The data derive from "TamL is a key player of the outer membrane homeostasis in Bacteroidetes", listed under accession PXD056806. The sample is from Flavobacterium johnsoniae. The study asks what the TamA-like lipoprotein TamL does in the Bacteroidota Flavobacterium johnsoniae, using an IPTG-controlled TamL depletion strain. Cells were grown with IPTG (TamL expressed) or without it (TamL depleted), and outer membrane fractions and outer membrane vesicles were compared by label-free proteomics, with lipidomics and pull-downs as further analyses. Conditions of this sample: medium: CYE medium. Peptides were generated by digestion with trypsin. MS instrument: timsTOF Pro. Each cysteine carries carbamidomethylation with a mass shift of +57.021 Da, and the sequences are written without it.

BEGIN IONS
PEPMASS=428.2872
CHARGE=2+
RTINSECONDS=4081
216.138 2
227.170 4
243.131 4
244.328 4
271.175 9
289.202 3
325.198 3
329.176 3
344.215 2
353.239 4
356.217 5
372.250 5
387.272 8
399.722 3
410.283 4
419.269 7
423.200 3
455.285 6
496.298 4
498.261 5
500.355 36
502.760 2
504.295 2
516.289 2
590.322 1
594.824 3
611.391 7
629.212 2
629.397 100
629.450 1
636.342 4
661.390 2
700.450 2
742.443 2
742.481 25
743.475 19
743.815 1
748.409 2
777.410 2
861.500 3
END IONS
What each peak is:
243.131 → internal LE
271.175 → y2-NH3
356.217 → b3
387.272 → y3
455.285 → internal LELV
500.355 → y4
611.391 → y5-H2O
629.397 → y5
742.481 → y6
Match: ILELVLR [confident]
PTMs: none
Intensity explained: 65%
Bonds covered: 4 of 6
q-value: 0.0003
From protein: Beta-glucosidase (SAMN05444388_104193, A0A1M5MJ24)